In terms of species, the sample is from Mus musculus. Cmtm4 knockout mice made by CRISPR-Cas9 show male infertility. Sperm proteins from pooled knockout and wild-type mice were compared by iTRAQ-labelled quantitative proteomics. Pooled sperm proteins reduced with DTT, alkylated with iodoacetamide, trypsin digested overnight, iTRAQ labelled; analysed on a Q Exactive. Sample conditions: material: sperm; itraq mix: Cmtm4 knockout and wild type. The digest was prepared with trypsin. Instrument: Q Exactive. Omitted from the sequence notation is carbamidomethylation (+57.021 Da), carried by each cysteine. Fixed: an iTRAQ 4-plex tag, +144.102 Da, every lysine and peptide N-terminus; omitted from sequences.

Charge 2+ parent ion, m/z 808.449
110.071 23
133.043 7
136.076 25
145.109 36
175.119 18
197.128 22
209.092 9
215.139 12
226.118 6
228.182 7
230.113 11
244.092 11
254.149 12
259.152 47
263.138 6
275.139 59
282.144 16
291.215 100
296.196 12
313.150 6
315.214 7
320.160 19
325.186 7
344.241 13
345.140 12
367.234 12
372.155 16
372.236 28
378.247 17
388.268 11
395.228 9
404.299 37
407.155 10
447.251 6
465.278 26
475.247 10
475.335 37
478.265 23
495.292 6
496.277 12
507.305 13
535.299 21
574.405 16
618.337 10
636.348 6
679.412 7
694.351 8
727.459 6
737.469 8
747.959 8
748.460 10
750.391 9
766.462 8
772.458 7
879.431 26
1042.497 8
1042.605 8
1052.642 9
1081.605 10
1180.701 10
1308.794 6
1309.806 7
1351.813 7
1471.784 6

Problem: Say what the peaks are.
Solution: 136.076 -> immonium Y; 145.109 -> whole tag; 244.092 -> NE internal; 259.152 -> b1; 263.138 -> YV internal; 291.215 -> y1; 344.241 -> a2; 345.140 -> TNE internal; 372.236 -> b2; 404.299 -> y2; 407.155 -> NEY internal; 475.335 -> y3; 507.305 -> a3; 535.299 -> b3; 574.405 -> y4; 618.337 -> b4-H2O; 636.348 -> b4; 737.469 -> y5; 750.391 -> b5; 879.431 -> b6; 1042.497 -> b7; 1081.605 -> y8

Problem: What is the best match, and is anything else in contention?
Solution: NLYTNEYVAIK - very strong